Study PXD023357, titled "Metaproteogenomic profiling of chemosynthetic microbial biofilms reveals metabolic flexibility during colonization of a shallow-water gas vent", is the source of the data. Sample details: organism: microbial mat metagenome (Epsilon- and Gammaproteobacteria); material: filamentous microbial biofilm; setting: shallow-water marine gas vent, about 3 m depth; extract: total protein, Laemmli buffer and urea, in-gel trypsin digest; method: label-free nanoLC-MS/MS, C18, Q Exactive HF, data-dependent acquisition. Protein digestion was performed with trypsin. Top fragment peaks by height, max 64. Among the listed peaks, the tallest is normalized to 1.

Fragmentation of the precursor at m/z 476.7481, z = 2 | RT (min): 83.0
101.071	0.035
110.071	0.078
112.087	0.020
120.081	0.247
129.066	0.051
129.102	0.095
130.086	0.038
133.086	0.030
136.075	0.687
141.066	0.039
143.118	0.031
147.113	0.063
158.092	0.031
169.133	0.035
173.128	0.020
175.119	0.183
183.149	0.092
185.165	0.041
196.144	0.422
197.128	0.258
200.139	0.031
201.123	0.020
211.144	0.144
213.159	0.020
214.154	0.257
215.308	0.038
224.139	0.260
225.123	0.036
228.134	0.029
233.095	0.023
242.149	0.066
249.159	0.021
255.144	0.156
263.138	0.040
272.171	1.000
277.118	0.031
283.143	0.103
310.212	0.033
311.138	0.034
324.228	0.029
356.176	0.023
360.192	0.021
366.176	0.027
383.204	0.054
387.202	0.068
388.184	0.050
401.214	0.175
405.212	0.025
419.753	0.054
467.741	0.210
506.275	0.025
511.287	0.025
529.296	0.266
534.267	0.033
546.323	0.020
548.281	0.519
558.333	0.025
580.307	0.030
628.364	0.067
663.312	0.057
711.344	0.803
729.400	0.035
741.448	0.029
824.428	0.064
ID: QLYFEPR
Match confidence: 99%
Alternative assignments: nothing close
Modifications: none
Elemental formula: C45H65N11O12
Monoisotopic mass: 951.4814 Da
Matched intensity: 69%
Cleavages seen: 6 of 6
Precursor neutral mass: 951.482 Da
Stretches of unproven order: none
Ions assigned: 101.071 -> a1, 112.087 -> immonium R-NH3, 120.081 -> immonium F, 136.075 -> immonium Y, 158.092 -> y1-NH3, 175.119 -> y1, 214.154 -> a2, 224.139 -> b2-H2O, 225.123 -> b2-NH3, 242.149 -> b2, 255.144 -> y2-NH3, 272.171 -> y2, 277.118 -> internal FE, 283.143 -> internal YF-CO, 311.138 -> internal YF, 356.176 -> y5 2+, 383.204 -> y3-H2O, 387.202 -> b3-H2O, 388.184 -> b3-NH3, 401.214 -> y3, 405.212 -> b3, 467.741 -> parent-H2O 2+, 534.267 -> b4-H2O, 548.281 -> y4, 663.312 -> b5-H2O, 711.344 -> y5, 824.428 -> y6